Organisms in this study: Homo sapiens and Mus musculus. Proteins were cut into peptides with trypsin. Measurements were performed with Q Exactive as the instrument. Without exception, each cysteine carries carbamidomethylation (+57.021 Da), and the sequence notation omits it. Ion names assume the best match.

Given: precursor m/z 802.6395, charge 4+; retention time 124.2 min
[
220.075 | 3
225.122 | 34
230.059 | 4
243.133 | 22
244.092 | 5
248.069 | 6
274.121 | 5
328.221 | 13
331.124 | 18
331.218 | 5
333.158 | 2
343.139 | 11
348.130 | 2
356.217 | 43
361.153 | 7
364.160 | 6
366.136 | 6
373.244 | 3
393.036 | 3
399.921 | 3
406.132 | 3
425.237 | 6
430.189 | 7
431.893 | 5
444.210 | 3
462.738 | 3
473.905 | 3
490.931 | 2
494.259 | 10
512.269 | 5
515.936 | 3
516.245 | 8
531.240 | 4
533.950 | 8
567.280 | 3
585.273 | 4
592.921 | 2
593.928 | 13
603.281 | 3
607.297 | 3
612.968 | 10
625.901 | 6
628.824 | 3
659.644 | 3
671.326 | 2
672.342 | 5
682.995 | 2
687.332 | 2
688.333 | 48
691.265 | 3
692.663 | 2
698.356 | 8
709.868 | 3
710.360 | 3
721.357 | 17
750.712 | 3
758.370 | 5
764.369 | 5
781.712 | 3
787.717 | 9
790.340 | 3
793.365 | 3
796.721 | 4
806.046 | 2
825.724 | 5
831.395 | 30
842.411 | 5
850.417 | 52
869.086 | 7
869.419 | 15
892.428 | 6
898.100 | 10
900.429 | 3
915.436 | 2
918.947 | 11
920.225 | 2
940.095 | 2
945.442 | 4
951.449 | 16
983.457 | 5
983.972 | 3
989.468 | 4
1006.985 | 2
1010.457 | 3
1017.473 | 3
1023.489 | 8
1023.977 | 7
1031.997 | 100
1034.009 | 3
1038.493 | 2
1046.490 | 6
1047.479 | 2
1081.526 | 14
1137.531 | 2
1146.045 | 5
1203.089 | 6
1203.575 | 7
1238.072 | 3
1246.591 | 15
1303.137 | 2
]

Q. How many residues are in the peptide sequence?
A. A total of 27 residues.

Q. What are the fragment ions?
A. 220.075 int(CS-CO), 225.122 b_2-H2O+, 230.059 int(CS-H2O), 243.133 b_2+, 244.092 int(NE), 248.069 int(CS), 274.121 int(IC), 328.221 a_3+, 331.124 int(SNE), 331.218 y_2+, 343.139 int(ICS-H2O), 356.217 b_3+, 361.153 int(ICS), 364.160 int(PEH), 430.189 int(SNEV), 444.210 int(ISNE), 516.245 b_4+, 567.280 y_14+++, 585.273 b_5-H2O+, 603.281 b_5+, 612.968 y_15+++, 628.824 y_10++, 672.342 y_11++, 688.333 y_17+++, 698.356 b_6-H2O+, 721.357 y_18+++, 764.369 y_19+++, 831.395 y_21+++, 850.417 y_14++, 869.086 y_22+++, 869.419 y_22+++ isotope, 898.100 y_23+++, 918.947 y_15++, 951.449 y_24+++, 983.457 y_16++, 1023.489 y_17-NH3++, 1031.997 y_17++, 1046.490 b_9+, 1081.526 y_18++, 1137.531 y_19-NH3++, 1146.045 y_19++, 1238.072 y_21-NH3++, 1246.591 y_21++, 1303.137 y_22++

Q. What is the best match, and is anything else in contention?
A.
- [+42.0106]-SLICSISNEVPEHPCVSPVSNHVYERR: 0.99

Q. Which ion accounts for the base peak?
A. m/z 1031.997 is y_17++: the last 17 residues (PEHPCVSPVSNHVYERR), charge 2+.

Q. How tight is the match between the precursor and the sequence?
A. With a calculated m/z of 802.6382, the error comes to +1.6 ppm.

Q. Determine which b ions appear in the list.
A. b2, b3, b4, b5 and b9.

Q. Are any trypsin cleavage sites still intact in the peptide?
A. 1 in total, after R26.